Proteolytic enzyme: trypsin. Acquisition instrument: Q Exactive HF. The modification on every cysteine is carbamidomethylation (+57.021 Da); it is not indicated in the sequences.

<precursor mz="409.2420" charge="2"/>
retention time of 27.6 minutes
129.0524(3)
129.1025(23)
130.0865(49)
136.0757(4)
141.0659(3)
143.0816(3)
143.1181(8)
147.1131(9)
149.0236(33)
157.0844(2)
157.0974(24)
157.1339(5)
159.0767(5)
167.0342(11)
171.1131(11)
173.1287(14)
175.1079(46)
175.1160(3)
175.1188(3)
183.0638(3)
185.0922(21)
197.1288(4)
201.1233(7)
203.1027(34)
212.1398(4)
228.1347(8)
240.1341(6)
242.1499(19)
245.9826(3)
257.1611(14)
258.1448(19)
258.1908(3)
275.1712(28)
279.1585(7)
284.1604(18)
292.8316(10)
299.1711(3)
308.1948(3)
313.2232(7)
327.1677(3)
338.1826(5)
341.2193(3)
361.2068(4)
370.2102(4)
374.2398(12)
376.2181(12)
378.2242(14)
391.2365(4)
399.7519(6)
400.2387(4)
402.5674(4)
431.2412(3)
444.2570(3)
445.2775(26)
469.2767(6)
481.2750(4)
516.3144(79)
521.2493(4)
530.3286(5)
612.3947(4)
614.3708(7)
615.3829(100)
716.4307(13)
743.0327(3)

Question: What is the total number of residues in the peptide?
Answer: 8 residues long.

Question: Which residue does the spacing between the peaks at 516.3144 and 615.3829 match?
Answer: The gap amounts to 99.0685; the matching residue is valine (V) at residue mass 99.0684.

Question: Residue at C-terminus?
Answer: It is lysine (K).

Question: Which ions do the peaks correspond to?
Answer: 129.10: y1-18; 130.09: y1-17; 143.08: AA internal; 143.12: VA-28 internal; 147.11: y1; 171.11: VA internal; 173.13: TV-28 internal; 175.11: a2; 185.09: b2-18; 201.12: TV internal; 203.10: b2; 228.13: VQ internal; 242.15: VAA internal; 257.16: y2-18; 258.14: y2-17; 275.17: y2; 284.16: b3-18; 299.17: AVQ internal; 308.19: y6^2; 341.22: VAAV internal; 370.21: AAVQ internal; 374.24: y3; 400.24: prec-18^2; 445.28: y4; 516.31: y5; 615.38: y6; 716.43: y7

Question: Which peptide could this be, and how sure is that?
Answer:
1. TTVAAVQK (prob. 0.99)

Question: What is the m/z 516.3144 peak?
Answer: m/z 516.3144 is due to y5, that is, the last 5 residues (AAVQK), charge 1+.

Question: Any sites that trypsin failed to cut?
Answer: Missed cleavages: none.

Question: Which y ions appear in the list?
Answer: y1, y2, y3, y4, y5, y6 and y7.